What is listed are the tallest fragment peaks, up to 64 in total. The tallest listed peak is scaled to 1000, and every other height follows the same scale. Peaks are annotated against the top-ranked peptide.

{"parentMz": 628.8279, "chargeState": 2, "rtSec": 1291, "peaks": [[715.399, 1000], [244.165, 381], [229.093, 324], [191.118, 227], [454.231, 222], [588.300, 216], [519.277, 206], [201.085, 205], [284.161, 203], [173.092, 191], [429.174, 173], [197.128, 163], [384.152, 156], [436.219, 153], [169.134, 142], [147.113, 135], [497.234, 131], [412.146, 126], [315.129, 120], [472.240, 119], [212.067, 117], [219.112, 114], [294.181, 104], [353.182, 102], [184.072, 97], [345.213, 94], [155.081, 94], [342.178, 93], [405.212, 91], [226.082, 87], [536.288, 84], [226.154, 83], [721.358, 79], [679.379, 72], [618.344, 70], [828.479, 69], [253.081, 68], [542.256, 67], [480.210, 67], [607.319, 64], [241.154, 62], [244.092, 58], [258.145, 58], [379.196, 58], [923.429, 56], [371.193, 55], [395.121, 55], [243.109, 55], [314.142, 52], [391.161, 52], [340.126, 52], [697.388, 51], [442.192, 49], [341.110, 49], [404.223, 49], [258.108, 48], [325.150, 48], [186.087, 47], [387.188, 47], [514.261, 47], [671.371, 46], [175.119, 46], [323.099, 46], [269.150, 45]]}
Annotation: 715.399 (y7) | 244.165 (y2) | 519.277 (y5) | 201.085 (b2) | 284.161 (int(PVS)) | 173.092 (a2) | 429.174 (b4) | 147.113 (y1) | 412.146 (b4-NH3) | 315.129 (b3) | 472.240 (int(PVSST)) | 345.213 (y3) | 342.178 (int(NNI)) | 226.154 (y2-H2O) | 721.358 (b7-NH3) | 618.344 (y6) | 828.479 (y8) | 542.256 (b5) | 371.193 (int(PVSS)) | 697.388 (y7-H2O) | 514.261 (a5)
Candidate sequences: {"AENNIPVSSTPK": 0.99}
Molecular formula: C53H89N15O20 | Mass error: +0.3 ppm | Matched intensity: 47% | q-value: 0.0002 | Source protein: Argininosuccinate synthase (MMYC01_202371, A0A175W9J8) | Position in protein: 180-191 | Observed mass: 1255.641 Da | Peptide ends: one end was not made by the enzyme | Stretches of unproven order: A1-E2

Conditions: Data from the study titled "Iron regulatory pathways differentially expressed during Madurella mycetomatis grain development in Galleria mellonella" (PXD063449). Organism: Madurella mycetomatis. Experimental condition: strain: MM55; material: mycelia; treatment: iron limitation; time: 7 days; medium: iron-deplete yeast nitrogen base with glucose and glutamine, pH 6.5; extract: SDS lysate, FASP tryptic digest. Protease: trypsin. Instrument = Q Exactive; fragmentation = HCD.